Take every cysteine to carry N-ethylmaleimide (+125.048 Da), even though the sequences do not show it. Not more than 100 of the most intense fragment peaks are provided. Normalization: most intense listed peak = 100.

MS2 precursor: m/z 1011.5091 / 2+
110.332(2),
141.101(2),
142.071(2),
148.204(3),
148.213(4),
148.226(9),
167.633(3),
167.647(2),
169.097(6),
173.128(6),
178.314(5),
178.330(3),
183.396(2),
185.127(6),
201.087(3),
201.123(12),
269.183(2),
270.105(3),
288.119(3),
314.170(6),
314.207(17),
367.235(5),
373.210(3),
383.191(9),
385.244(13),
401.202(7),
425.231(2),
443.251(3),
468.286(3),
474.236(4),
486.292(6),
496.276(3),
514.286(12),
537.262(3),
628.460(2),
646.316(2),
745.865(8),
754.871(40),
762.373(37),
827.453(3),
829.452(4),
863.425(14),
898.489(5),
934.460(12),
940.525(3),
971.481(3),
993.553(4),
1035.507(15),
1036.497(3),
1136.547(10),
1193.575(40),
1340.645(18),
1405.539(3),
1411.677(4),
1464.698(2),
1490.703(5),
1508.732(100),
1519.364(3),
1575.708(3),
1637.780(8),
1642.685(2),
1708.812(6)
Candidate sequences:
  SLIAEPAFGTTATPQSSTSR - firm
Monoisotopic mass: 2021.0065 Da | Error: -1.4 ppm | Explained intensity: 79% | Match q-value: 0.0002 | Precursor neutral mass: 2021.004 Da
Annotated peaks: 141.101: internal-PA-28; 169.097: internal-PA; 173.128: a2; 185.127: internal-IA; 201.087: internal-AE; 201.123: b2; 314.170: internal-IAE; 314.207: b3; 367.235: b4-18; 385.244: b4; 474.236: internal-PAFGT; 486.292: a5; 496.276: b5-18; 514.286: b5; 537.262: y5; 745.865: y15-18^2+; 754.871: y15^2+; 762.373: y7; 829.452: b8; 863.425: y8; 934.460: y9; 1035.507: y10; 1136.547: y11; 1193.575: y12; 1340.645: y13; 1411.677: y14; 1508.732: y15; 1637.780: y16; 1708.812: y17

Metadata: Organisms in this study: Yarrowia lipolytica and Rhodotorula toruloides. Recorded for this sample: strain: IFO0880; material: cells; method: label-free data-dependent acquisition, Orbitrap Fusion Lumos. The digesting enzyme was trypsin. Fragmentation was done with HCD.